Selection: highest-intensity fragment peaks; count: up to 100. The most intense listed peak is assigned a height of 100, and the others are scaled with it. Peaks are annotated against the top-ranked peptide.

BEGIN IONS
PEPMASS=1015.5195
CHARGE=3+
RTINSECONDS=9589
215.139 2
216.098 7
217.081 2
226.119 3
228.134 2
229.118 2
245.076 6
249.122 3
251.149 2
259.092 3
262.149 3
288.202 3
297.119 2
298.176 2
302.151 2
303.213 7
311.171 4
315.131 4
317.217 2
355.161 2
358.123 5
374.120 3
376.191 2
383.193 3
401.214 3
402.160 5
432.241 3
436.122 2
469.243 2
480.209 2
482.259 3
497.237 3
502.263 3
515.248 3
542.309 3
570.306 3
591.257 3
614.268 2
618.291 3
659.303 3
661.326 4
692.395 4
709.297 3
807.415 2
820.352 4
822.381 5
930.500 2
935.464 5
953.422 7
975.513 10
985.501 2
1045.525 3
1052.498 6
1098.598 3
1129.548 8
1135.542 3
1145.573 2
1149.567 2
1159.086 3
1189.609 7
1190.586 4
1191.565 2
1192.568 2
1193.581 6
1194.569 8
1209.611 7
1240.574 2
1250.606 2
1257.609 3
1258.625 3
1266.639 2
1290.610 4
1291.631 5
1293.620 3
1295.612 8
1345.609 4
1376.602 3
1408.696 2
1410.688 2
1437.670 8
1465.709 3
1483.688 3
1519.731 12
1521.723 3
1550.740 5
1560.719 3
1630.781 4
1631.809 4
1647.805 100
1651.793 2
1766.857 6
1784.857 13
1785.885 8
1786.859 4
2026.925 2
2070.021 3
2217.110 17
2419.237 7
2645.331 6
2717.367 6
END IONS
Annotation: 303.213 y2 +RK | 661.326 y5 +END | 953.422 y7 +YE | 1052.498 y8 +V | 1290.610 y10 +TH | 1437.670 y11 +F | 1550.740 y12 +L | 1647.805 y13 +P | 1784.857 y14 +H | 2070.021 y17 +TAL | 2217.110 y18 +F | 2645.331 y22 | 515.248 b5 | 975.513 b9 | 401.214 y3-NH3 | 1630.781 y13-NH3 | 1766.857 y14-H2O | 1149.567 y19-H2O^2+ | 311.171 b3-H2O | 383.193 b4-NH3 | 497.237 b5-H2O | 215.139 int IT | 216.098 int SQ | 229.118 int DI | 251.149 int LH | 259.092 int EE | 315.131 int QAD | 402.160 int SQAD
Best hit: LSQADITVFTALHPLFTHVYEENDRK
Certainty: confident
Theoretical neutral mass: 3043.5403 Da
Explained intensity: 49%
Taxon: Schistosoma mansoni
Order taken from the database: L1-A4, I6-V8, T10-L12, T17-H18, Y20-E21, E22-D24, R25-K26
Likely also present: FTDEELTGC(+57.02)PADFIDGLK/2 at m/z 1014.47, with 249.122 b2 | 317.217 y3 | 432.241 y4 | 692.395 y6 | 1135.542 y10 | 1192.568 y11

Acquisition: Sample source (organism): Schistosoma mansoni. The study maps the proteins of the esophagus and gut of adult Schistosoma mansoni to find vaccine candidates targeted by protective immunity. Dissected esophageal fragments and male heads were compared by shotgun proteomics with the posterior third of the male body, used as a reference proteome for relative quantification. Recorded for this sample: material: male posterior third (back end); time: adult, 45 days after mouse infection; sex: male. Proteins were digested with trypsin.